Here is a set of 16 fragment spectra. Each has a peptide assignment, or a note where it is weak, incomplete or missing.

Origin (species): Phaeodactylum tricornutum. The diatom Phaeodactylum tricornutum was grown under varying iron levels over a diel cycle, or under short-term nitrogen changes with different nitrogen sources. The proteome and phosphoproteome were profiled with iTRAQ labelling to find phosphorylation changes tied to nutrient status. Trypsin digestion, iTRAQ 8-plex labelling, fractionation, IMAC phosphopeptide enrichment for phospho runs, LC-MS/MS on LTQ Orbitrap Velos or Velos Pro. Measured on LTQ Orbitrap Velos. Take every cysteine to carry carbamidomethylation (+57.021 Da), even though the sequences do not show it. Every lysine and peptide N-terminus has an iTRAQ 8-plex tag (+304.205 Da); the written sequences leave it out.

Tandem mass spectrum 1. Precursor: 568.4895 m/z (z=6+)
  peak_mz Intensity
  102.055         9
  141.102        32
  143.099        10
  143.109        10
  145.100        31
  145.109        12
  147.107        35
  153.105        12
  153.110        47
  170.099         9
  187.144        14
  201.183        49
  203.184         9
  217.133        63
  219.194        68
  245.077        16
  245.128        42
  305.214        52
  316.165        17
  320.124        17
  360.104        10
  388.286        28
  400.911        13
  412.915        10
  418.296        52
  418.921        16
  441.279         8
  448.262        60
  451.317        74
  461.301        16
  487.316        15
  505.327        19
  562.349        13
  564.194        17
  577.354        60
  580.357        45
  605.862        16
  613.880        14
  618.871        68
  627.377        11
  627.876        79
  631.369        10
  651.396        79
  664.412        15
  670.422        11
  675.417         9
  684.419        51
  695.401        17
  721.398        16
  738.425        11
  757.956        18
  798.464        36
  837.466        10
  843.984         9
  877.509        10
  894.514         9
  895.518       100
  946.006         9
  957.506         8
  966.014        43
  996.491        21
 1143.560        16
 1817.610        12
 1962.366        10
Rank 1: LSTDKTLFGDEDFKPFAEK picked at isotope +1
Conf.: 0.99
Interpreted peaks: 451.317 = y1+; 580.357 = y2+; 651.396 = y3+; 798.464 = y4+; 895.518 = y5+; 448.262 = y5++; 664.412 = y6++; 946.006 = y11++; 418.296 = b1+; 505.327 = b2+; 721.398 = b4+; 577.354 = b5++; 627.876 = b6++; 684.419 = b7++; 757.956 = b8++; 843.984 = b10++; 966.014 = b12++; 837.466 = b14+++; 562.349 = y2-H2O+; 877.509 = y5-H2O+; 487.316 = b2-H2O+; 618.871 = b6-H2O++; 675.417 = b7-H2O++; 957.506 = b12-NH3++; 217.133 = internal PF-CO; 245.077 = internal DE; 245.128 = internal PF; 316.165 = internal PFA; 320.124 = internal FGD; 360.104 = internal DED; 695.401 = internal DFK; 102.055 = immonium E; 305.214 = whole tag

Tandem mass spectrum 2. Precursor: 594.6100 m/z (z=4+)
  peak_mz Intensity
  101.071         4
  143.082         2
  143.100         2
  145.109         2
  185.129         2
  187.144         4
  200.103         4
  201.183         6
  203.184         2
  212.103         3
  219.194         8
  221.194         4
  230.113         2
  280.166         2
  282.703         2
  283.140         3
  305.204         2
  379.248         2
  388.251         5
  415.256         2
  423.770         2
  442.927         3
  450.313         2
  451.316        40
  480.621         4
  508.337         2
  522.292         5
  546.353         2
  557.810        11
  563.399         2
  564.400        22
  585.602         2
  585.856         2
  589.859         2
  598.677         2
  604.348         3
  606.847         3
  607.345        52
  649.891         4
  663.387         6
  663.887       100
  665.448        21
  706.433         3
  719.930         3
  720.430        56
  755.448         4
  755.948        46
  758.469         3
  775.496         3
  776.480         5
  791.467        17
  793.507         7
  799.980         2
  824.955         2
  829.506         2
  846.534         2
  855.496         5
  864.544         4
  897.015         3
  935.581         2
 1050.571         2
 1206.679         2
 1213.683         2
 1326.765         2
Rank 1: AGLPREDAVLLAAQTLK picked at isotope +1
Conf.: 0.99
Interpreted peaks: 451.316 = y1+; 564.400 = y2+; 282.703 = y2++; 665.448 = y3+; 793.507 = y4+; 864.544 = y5+; 935.581 = y6+; 546.353 = b3+; 522.292 = b7++; 557.810 = b8++; 1213.683 = b9+; 607.345 = b9++; 1326.765 = b10+; 663.887 = b10++; 720.430 = b11++; 755.948 = b12++; 791.467 = b13++; 855.496 = b14++; 775.496 = y4-H2O+; 776.480 = y4-NH3+; 388.251 = y4-H2O++; 846.534 = y5-H2O+; 423.770 = y5-H2O++; 415.256 = b2-H2O+; 897.015 = b15-H2O++; 589.859 = precursor-H2O++++; 143.082 = internal AA; 185.129 = internal LA; 200.103 = internal AQ; 212.103 = internal QT-H2O; 230.113 = internal QT; 101.071 = immonium Q

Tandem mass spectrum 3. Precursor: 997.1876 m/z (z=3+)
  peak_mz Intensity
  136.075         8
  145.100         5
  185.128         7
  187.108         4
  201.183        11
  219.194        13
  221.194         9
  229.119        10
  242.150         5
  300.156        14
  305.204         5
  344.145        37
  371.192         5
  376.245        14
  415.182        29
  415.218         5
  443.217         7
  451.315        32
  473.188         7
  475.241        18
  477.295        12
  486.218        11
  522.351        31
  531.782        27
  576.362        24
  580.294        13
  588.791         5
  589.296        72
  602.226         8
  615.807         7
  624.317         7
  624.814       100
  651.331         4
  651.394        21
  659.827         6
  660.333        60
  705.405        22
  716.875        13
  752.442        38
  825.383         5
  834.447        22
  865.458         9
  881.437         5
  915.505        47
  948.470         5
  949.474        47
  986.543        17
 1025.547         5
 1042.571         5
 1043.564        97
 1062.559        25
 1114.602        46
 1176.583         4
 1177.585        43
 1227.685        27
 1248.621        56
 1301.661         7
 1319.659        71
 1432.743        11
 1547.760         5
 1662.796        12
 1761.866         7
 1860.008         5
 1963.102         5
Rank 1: ATVEEDLDAALDDVLAGAYTEAK picked at isotope +1
Conf.: 0.99
Interpreted peaks: 451.315 = y1+; 522.351 = y2+; 651.394 = y3+; 752.442 = y4+; 915.505 = y5+; 986.543 = y6+; 1043.564 = y7+; 1114.602 = y8+; 1227.685 = y9+; 376.245 = b1+; 477.295 = b2+; 576.362 = b3+; 705.405 = b4+; 834.447 = b5+; 949.474 = b6+; 1062.559 = b7+; 1177.585 = b8+; 1248.621 = b9+; 1319.659 = b10+; 1432.743 = b11+; 1547.760 = b12+; 1662.796 = b13+; 1761.866 = b14+; 1025.547 = y7-H2O+; 185.128 = internal AL; 229.119 = internal VE; 242.150 = internal LAG; 300.156 = internal LDA; 344.145 = internal DLD; 371.192 = internal LDAA; 415.182 = internal DLDA; 443.217 = internal LDDV; 473.188 = internal VEED; 136.075 = immonium Y

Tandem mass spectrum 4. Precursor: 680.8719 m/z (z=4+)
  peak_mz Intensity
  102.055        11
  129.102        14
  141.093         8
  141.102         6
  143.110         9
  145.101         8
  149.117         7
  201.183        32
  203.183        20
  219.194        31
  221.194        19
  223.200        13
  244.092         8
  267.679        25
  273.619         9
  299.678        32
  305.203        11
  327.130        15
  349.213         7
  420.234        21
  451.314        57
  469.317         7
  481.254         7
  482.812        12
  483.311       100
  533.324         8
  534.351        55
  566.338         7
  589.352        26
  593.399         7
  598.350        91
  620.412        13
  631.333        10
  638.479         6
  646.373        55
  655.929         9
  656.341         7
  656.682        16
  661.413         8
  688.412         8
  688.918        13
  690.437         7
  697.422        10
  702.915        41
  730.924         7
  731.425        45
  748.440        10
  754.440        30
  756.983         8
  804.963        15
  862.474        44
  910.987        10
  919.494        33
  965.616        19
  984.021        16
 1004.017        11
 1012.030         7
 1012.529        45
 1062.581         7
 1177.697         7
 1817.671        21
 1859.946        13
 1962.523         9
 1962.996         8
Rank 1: DLKPDNIGFDNEGVM(+15.99)K
Conf.: 0.99
Interpreted peaks: 451.314 = y1+; 598.350 = y2+; 299.678 = y2++; 697.422 = y3+; 349.213 = y3++; 754.440 = y4+; 420.234 = b1+; 533.324 = b2+; 965.616 = b3+; 483.311 = b3++; 1177.697 = b5+; 589.352 = b5++; 646.373 = b6++; 702.915 = b7++; 731.425 = b8++; 804.963 = b9++; 862.474 = b10++; 919.494 = b11++; 984.021 = b12++; 1012.529 = b13++; 534.351 = y2-CH4SO+; 267.679 = y2-CH4SO++; 690.437 = y4-CH4SO+; 910.987 = b11-NH3++; 1004.017 = b13-NH3++; 244.092 = internal NE; 327.130 = internal PDN; 102.055 = immonium E

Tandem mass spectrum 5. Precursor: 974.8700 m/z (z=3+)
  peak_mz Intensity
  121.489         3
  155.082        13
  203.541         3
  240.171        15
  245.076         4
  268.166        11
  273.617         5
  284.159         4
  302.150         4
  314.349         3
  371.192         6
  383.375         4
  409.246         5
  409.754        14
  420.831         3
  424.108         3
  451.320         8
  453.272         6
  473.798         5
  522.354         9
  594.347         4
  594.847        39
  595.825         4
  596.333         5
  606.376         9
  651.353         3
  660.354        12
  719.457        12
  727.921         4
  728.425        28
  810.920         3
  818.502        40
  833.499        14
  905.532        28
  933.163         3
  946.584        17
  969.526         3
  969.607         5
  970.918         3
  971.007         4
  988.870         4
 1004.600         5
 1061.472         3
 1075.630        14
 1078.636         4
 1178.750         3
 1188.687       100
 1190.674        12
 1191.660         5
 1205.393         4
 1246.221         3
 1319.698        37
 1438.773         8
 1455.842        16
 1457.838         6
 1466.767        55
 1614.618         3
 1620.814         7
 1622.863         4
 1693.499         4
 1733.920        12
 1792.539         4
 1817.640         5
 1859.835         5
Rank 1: STLLNLEDEFPGLPSVSPQAAK picked at isotope +1
Conf.: 0.99
Interpreted peaks: 451.320 = y1+; 522.354 = y2+; 818.502 = y5+; 409.754 = y5++; 905.532 = y6+; 453.272 = y6++; 1004.600 = y7+; 1188.687 = y9+; 594.847 = y9++; 1455.842 = y12+; 728.425 = y12++; 606.376 = b3+; 719.457 = b4+; 833.499 = b5+; 946.584 = b6+; 1075.630 = b7+; 1319.698 = b9+; 1466.767 = b10+; 1733.920 = b13+; 1438.773 = a10+; 155.082 = internal PG; 245.076 = internal ED; 268.166 = internal PGL; 284.159 = internal PSV; 302.150 = internal FPG; 371.192 = internal PSVS

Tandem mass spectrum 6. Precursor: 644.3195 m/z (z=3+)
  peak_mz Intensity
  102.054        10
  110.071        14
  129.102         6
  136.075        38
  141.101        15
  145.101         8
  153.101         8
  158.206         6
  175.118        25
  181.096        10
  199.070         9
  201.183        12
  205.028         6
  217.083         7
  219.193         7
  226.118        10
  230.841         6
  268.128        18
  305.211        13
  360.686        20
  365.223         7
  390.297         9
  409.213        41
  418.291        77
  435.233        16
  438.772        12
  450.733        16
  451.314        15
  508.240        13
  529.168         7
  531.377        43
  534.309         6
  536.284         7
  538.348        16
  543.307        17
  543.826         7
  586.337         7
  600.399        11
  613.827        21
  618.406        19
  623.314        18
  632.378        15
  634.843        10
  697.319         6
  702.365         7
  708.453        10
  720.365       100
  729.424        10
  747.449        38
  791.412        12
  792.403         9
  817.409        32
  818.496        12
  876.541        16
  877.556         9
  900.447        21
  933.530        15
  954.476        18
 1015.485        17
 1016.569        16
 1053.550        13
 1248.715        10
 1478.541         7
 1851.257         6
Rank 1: ILSEADT(+79.97)PPSTPYR
Conf.: 0.99
Interpreted peaks: 175.118 = y1+; 435.233 = y3+; 536.284 = y4+; 623.314 = y5+; 720.365 = y6+; 360.686 = y6++; 817.409 = y7+; 409.213 = y7++; 418.291 = b1+; 531.377 = b2+; 618.406 = b3+; 747.449 = b4+; 818.496 = b5+; 933.530 = b6+; 702.365 = y6-H2O+; 900.447 = y8-H3PO4+; 450.733 = y8-H3PO4++; 1015.485 = y9-H3PO4+; 508.240 = y9-H3PO4++; 600.399 = b3-H2O+; 729.424 = b4-H2O+; 1016.569 = b7-H3PO4+; 390.297 = a1+; 199.070 = internal SE-H2O; 217.083 = internal SE; 102.054 = immonium E; 136.075 = immonium Y; 305.211 = whole tag

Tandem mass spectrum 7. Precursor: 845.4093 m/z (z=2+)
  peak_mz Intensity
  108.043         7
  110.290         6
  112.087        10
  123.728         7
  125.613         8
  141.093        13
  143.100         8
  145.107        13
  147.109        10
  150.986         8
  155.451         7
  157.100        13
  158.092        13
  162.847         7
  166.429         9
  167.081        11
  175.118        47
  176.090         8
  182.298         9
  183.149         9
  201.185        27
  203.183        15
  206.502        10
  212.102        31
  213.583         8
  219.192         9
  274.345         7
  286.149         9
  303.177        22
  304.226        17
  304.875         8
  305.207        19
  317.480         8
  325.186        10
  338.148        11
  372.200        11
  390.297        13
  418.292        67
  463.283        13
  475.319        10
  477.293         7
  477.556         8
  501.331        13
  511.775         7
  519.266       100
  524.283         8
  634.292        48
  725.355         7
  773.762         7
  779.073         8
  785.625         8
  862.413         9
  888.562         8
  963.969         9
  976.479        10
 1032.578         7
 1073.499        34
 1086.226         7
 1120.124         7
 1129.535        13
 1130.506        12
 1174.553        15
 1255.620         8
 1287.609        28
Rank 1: LTPNLDDFS(+79.97)QR
Conf.: 0.99
Interpreted peaks: 175.118 = y1+; 303.177 = y2+; 418.292 = b1+; 158.092 = y1-NH3+; 286.149 = y2-NH3+; 372.200 = y3-H3PO4+; 519.266 = y4-H3PO4+; 634.292 = y5-H3PO4+; 862.413 = y7-H3PO4+; 976.479 = y8-H3PO4+; 1073.499 = y9-H3PO4+; 1174.553 = y10-H3PO4+; 501.331 = b2-H2O+; 390.297 = a1+; 212.102 = internal PN; 325.186 = internal PNL; 112.087 = immonium R-NH3; 305.207 = whole tag

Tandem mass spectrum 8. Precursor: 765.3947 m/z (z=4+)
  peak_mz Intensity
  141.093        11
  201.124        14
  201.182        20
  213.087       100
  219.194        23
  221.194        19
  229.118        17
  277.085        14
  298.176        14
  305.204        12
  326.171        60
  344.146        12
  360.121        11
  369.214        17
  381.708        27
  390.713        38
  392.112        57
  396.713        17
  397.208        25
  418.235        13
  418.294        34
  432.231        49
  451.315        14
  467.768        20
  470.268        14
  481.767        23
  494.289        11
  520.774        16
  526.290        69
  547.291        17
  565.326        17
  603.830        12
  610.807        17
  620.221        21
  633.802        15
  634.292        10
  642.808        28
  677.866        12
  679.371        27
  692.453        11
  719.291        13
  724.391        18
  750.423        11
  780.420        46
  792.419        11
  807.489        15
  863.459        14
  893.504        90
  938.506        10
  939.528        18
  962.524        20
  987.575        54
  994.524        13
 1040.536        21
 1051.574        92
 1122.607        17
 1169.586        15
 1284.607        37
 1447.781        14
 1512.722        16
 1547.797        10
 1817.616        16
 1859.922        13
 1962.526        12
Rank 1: IM(+15.99)NTIM(+15.99)EDVEVPDIAPM(+15.99)DKAVA
Conf.: 0.60
Close rivals: IM(+15.99)NTIM(+15.99)EDVEVPDIAP(+15.99)MDKAVA - 0.35
These differ only in where the modification sits.
Interpreted peaks (top candidate): 692.453 = y4+; 807.489 = y5+; 1051.574 = y7+; 526.290 = y7++; 1122.607 = y8+; 1447.781 = y11+; 724.391 = y11++; 418.294 = b1+; 565.326 = b2+; 679.371 = b3+; 780.420 = b4+; 893.504 = b5+; 1040.536 = b6+; 1169.586 = b7+; 1284.607 = b8+; 1512.722 = b10+; 987.575 = y7-CH4SO+; 494.289 = y7-CH4SO++; 1547.797 = b11-CH4SO+; 326.171 = internal EVP; 344.146 = internal EDV; 360.121 = internal PM(+15.99)D; 392.112 = internal M(+15.99)ED; 397.208 = internal PDIA; 792.419 = internal PM(+15.99)DK; 863.459 = internal PM(+15.99)DKA; 962.524 = internal PM(+15.99)DKAV

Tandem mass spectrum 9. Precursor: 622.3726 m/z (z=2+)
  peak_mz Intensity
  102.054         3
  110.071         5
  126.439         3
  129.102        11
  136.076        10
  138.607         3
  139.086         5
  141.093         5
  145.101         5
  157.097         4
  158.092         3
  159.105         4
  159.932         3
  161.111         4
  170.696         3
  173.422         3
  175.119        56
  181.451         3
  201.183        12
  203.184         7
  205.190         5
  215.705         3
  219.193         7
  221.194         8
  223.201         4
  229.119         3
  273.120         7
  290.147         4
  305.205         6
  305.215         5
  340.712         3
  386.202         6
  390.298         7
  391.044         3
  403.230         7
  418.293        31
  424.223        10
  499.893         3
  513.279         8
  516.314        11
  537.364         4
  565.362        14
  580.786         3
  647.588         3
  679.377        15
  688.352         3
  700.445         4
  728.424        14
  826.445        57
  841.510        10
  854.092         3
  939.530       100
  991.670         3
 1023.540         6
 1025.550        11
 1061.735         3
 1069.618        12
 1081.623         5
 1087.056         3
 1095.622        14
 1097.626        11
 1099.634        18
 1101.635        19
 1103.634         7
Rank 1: IFYLLDR
Conf.: 0.99
Interpreted peaks: 175.119 = y1+; 290.147 = y2+; 403.230 = y3+; 516.314 = y4+; 679.377 = y5+; 826.445 = y6+; 418.293 = b1+; 565.362 = b2+; 728.424 = b3+; 841.510 = b4+; 1069.618 = b6+; 158.092 = y1-NH3+; 273.120 = y2-NH3+; 386.202 = y3-NH3+; 390.298 = a1+; 537.364 = a2+; 229.119 = internal LD; 424.223 = internal FYL; 136.076 = immonium Y; 305.215 = whole tag

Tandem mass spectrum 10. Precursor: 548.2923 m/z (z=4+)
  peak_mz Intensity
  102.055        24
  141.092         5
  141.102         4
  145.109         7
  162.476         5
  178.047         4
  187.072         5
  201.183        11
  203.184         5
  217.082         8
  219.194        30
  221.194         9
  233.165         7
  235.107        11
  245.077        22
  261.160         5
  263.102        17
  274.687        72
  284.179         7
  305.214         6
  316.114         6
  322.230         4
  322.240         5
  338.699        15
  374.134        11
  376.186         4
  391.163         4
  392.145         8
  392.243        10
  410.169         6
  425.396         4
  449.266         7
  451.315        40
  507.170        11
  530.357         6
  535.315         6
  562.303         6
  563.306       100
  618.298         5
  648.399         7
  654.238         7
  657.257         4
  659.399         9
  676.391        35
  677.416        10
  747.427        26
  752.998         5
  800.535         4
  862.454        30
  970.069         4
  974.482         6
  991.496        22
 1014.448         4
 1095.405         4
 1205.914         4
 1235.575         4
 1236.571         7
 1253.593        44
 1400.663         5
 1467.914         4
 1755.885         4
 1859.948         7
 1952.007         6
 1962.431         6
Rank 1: SGNLADEFDFLEPK
Conf.: 0.99
Interpreted peaks: 451.315 = y1+; 274.687 = y2++; 677.416 = y3+; 392.243 = b1+; 449.266 = b2+; 563.306 = b3+; 676.391 = b4+; 747.427 = b5+; 862.454 = b6+; 991.496 = b7+; 1253.593 = b9+; 1400.663 = b10+; 530.357 = y2-H2O+; 659.399 = y3-H2O+; 1235.575 = b9-H2O+; 1236.571 = b9-NH3+; 535.315 = a3+; 648.399 = a4+; 187.072 = internal AD; 217.082 = internal DE-CO; 233.165 = internal FL-CO; 235.107 = internal FD-CO; 245.077 = internal DE; 261.160 = internal FL; 263.102 = internal FD; 316.114 = internal ADE; 374.134 = internal DEF-H2O; 376.186 = internal DFL; 392.145 = internal DEF; 410.169 = internal FDF; 507.170 = internal DEFD; 102.055 = immonium E; 305.214 = whole tag

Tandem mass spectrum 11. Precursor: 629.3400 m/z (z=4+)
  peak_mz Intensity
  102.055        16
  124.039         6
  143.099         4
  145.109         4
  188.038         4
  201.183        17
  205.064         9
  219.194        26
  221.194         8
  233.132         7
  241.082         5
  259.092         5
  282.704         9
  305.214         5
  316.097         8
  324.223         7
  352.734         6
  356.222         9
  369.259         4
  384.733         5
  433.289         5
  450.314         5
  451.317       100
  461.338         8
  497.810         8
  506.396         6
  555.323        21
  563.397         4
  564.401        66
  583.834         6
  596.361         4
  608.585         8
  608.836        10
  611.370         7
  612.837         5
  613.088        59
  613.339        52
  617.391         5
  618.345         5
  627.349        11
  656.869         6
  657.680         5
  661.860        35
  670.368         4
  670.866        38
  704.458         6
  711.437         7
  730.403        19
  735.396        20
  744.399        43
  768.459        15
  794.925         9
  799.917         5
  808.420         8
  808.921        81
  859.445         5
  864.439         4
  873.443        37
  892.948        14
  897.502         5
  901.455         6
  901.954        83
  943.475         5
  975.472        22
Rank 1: KQEDGSSFEEGM(+15.99)LK picked at isotope +1
Conf.: 0.99
Interpreted peaks: 451.317 = y1+; 564.401 = y2+; 282.704 = y2++; 711.437 = y3+; 356.222 = y3++; 768.459 = y4+; 384.733 = y4++; 897.502 = y5+; 369.259 = b1++; 433.289 = b2++; 497.810 = b3++; 555.323 = b4++; 583.834 = b5++; 627.349 = b6++; 670.866 = b7++; 744.399 = b8++; 808.921 = b9++; 873.443 = b10++; 901.954 = b11++; 975.472 = b12++; 324.223 = y3-CH4SO++; 704.458 = y4-CH4SO+; 352.734 = y4-CH4SO++; 618.345 = b6-H2O++; 661.860 = b7-H2O++; 735.396 = b8-H2O++; 799.917 = b9-H2O++; 864.439 = b10-H2O++; 892.948 = b11-H2O++; 613.088 = precursor-CH4SO++++; 205.064 = internal GM(+15.99); 241.082 = internal EE-H2O; 259.092 = internal EE; 102.055 = immonium E; 305.214 = whole tag; 613.339 = precursor-CH4SO++++ isotope

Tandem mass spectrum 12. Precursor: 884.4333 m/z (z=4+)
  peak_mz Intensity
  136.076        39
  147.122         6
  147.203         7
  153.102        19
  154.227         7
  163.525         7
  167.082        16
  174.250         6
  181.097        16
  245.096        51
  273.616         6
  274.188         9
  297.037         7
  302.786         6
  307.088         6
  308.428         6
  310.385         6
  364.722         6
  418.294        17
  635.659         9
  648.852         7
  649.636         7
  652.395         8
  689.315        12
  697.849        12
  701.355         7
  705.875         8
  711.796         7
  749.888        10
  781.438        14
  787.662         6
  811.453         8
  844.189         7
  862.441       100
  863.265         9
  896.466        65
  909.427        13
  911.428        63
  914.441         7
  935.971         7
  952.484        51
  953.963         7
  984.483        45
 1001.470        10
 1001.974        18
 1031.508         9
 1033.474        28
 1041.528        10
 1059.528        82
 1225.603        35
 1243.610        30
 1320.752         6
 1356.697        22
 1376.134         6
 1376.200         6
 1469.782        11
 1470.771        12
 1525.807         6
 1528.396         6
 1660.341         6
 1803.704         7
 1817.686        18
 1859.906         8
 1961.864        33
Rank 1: LSFEDYPSILPM(+15.99)PESNPSLSTPS(+79.97)ARGSVR
Conf.: 0.50
Close rivals: LSFEDYPSILPM(+15.99)PESNPSLSTPSARGS(+79.97)VR - 0.40
These differ only in where the modification sits.
Interpreted peaks (top candidate): 274.188 = y2+; 909.427 = y8+; 697.849 = y13++; 911.428 = y17++; 1033.474 = y19++; 689.315 = y19+++; 418.294 = b1+; 652.395 = b3+; 781.438 = b4+; 896.466 = b5+; 1059.528 = b6+; 1243.610 = b8+; 1356.697 = b9+; 1469.782 = b10+; 811.453 = y8-H3PO4+; 648.852 = y13-H3PO4++; 705.875 = y14-H3PO4++; 862.441 = y17-H3PO4++; 984.483 = y19-H3PO4++; 1001.470 = y19-CH4SO++; 1225.603 = b8-H2O+; 245.096 = internal PM(+15.99); 136.076 = immonium Y; 1001.974 = y19-CH4SO++ isotope; 1470.771 = b10+ isotope

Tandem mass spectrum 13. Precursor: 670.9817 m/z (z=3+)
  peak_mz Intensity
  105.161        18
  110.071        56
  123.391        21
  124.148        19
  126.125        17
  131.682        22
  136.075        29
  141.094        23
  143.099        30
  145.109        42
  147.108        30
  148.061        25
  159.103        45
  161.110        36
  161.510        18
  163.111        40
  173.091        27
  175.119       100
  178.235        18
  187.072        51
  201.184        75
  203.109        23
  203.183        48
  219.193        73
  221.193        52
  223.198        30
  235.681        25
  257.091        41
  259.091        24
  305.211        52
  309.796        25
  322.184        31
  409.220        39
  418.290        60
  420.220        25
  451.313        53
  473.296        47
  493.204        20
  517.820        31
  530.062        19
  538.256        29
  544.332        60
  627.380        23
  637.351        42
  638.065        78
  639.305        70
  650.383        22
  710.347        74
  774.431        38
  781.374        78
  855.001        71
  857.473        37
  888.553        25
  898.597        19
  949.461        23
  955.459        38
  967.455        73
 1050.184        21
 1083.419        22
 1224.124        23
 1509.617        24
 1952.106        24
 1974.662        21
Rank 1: S(+79.97)VATETAGEAATESFR
Conf.: 0.95
Interpreted peaks: 175.119 = y1+; 322.184 = y2+; 409.220 = y3+; 538.256 = y4+; 639.305 = y5+; 710.347 = y6+; 781.374 = y7+; 967.455 = y9+; 949.461 = y9-H2O+; 473.296 = b2-H3PO4+; 544.332 = b3-H3PO4+; 774.431 = b5-H3PO4+; 955.459 = b6-H2O+; 305.211 = whole tag

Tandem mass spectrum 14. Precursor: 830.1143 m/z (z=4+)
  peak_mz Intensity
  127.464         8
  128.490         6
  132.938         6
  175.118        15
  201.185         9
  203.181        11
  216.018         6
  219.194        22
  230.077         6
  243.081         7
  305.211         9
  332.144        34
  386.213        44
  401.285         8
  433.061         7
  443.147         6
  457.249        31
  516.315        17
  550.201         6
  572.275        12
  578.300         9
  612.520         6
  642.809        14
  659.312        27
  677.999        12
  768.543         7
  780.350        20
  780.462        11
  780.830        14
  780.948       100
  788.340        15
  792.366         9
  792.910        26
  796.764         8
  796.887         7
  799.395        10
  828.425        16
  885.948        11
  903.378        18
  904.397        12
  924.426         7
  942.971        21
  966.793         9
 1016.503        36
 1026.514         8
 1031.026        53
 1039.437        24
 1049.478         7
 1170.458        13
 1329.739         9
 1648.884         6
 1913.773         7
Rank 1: ASDSSGDDIKADNFSS(+79.97)EDESDAPGGR
Conf.: 0.60
Close rivals: ASDSSGDDIKADNFS(+79.97)SEDESDAPGGR - 0.35
These differ only in where the modification sits.
Interpreted peaks (top candidate): 175.118 = y1+; 386.213 = y4+; 457.249 = y5+; 572.275 = y6+; 659.312 = y7+; 788.340 = y8+; 903.378 = y9+; 578.300 = b3+; 924.426 = b7+; 1039.437 = b8+; 792.910 = b10++; 828.425 = b11++; 885.948 = b12++; 942.971 = b13++; 1016.503 = b14++; 305.211 = whole tag

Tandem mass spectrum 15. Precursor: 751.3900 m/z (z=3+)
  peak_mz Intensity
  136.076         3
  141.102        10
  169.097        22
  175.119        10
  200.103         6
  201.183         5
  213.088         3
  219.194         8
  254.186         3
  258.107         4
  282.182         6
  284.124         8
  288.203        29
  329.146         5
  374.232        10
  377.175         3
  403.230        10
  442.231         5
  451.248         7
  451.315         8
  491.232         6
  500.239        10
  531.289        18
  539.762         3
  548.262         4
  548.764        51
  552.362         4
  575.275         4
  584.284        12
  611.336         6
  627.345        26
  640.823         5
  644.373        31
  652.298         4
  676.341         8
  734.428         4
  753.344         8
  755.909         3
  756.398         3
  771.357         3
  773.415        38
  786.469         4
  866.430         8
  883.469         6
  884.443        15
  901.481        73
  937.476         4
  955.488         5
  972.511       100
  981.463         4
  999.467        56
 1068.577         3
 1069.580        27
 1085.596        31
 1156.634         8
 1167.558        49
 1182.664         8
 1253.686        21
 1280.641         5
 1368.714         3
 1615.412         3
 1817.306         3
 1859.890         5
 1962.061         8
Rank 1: S(+79.97)PTTLDPAIAQELQDLR
Conf.: 0.98
Interpreted peaks: 175.119 = y1+; 288.203 = y2+; 403.230 = y3+; 531.289 = y4+; 644.373 = y5+; 773.415 = y6+; 901.481 = y7+; 972.511 = y8+; 1085.596 = y9+; 1156.634 = y10+; 1253.686 = y11+; 627.345 = y11++; 1368.714 = y12+; 771.357 = b4+; 884.443 = b5+; 999.467 = b6+; 1167.558 = b8+; 1280.641 = b9+; 883.469 = y7-H2O+; 442.231 = y7-H2O++; 955.488 = y8-NH3+; 1068.577 = y9-NH3+; 676.341 = y12-NH3++; 652.298 = b3-H2O+; 753.344 = b4-H2O+; 786.469 = b5-H3PO4+; 866.430 = b5-H2O+; 981.463 = b6-H2O+; 1069.580 = b8-H3PO4+; 1182.664 = b9-H3PO4+; 141.102 = internal PA-CO; 169.097 = internal PA; 200.103 = internal AQ; 213.088 = internal DP; 258.107 = internal QE; 282.182 = internal PAI; 284.124 = internal DPA; 329.146 = internal AQE

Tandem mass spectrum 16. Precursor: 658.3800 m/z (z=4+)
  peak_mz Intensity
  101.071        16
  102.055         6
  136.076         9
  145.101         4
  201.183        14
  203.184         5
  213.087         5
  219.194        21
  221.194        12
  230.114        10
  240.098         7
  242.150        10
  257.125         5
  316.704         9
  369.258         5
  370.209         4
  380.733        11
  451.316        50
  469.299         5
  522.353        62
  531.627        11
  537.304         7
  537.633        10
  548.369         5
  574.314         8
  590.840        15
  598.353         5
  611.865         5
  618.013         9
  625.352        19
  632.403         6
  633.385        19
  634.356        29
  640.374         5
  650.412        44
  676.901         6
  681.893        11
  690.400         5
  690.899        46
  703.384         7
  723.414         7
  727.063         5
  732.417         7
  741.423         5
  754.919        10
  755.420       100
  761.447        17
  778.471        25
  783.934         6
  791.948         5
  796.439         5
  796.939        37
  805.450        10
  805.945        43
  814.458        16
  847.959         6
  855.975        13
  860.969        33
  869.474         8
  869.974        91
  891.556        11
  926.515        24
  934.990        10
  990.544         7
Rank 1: KAENESLETQLQQAK picked at isotope +1
Conf.: 0.99
Interpreted peaks: 451.316 = y1+; 522.353 = y2+; 650.412 = y3+; 778.471 = y4+; 891.556 = y5+; 625.352 = y8++; 681.893 = y9++; 369.258 = b1++; 469.299 = b3++; 590.840 = b5++; 634.356 = b6++; 690.899 = b7++; 755.420 = b8++; 805.945 = b9++; 869.974 = b10++; 926.515 = b11++; 990.544 = b12++; 632.403 = y3-H2O+; 633.385 = y3-NH3+; 761.447 = y4-NH3+; 796.939 = b9-H2O++; 860.969 = b10-H2O++; 230.114 = internal TQ; 242.150 = internal QL; 257.125 = internal QQ; 370.209 = internal QLQ; 101.071 = immonium Q; 102.055 = immonium E